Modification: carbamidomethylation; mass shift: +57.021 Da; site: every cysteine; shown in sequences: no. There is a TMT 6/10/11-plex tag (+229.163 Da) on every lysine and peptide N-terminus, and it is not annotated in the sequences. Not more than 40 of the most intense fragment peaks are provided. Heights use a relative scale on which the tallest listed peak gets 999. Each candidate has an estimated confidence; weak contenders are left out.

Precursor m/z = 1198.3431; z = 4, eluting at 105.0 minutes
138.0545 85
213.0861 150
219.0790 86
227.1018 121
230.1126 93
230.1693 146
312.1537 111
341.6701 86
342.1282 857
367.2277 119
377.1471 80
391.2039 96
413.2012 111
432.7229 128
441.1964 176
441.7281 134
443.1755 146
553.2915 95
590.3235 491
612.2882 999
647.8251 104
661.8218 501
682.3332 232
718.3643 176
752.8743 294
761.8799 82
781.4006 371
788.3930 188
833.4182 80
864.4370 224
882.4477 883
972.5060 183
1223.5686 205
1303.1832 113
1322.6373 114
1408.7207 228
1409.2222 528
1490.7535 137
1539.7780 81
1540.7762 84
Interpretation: HGEEVTPEDVLSAAM(ox)YPDVFAQFKDFTATFGPLDSLNTR
Match confidence: 0.85
Close rivals: HGEEVTPEDVLSAAMYPDVFAQFKDFTSTFGPLDSLNTR (0.05)
The evidence is split between these peptides.
Elemental formula: C210[13C]8H327N49[15N]2O68S
Matched intensity: 94%
Measured neutral mass: 4789.343 Da
Order not shown by the fragments: G2-E3, P7-D9, A13-Y16, P17-D25, F26-F30, G31-D34, S35-R39
Fragment ions for the first candidate:
590.3235  y5
972.5060  y9
1539.7780  y14
1408.7207  y23(2+)
367.2277  b1
553.2915  b3
682.3332  b4
341.6701  b4(2+)
781.4006  b5
391.2039  b5(2+)
882.4477  b6
441.7281  b6(2+)
1223.5686  b9
612.2882  b9(2+)
1322.6373  b10
661.8218  b10(2+)
718.3643  b11(2+)
761.8799  b12(2+)
864.4370  b6-18
432.7229  b6-18(2+)
752.8743  b12-18(2+)
788.3930  b13-18(2+)
213.0861  internal PD
219.0790  internal AM(ox)
227.1018  internal PE
230.1126  internal SAA
312.1537  internal PDV
342.1282  internal PED
377.1471  internal SAAM(ox)
413.2012  internal PLDS
441.1964  internal PEDV
443.1755  internal TPED
230.1693  cleaved tag
1409.2222  y23(2+) isotope
1540.7762  y14 isotope

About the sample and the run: The material is from Mus musculus. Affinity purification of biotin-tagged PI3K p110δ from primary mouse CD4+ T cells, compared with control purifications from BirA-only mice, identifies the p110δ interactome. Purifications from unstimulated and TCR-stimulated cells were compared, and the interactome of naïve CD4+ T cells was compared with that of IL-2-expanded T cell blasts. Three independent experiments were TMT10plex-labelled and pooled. Sample details: material: CD4+ T cell blasts; extract: streptavidin affinity purification; mixed: p110δ-AviTag vs control pull-down, unstimulated vs TCR-stimulated. Protein digestion was performed with trypsin. Instrument: Q Exactive Plus; fragmentation: HCD.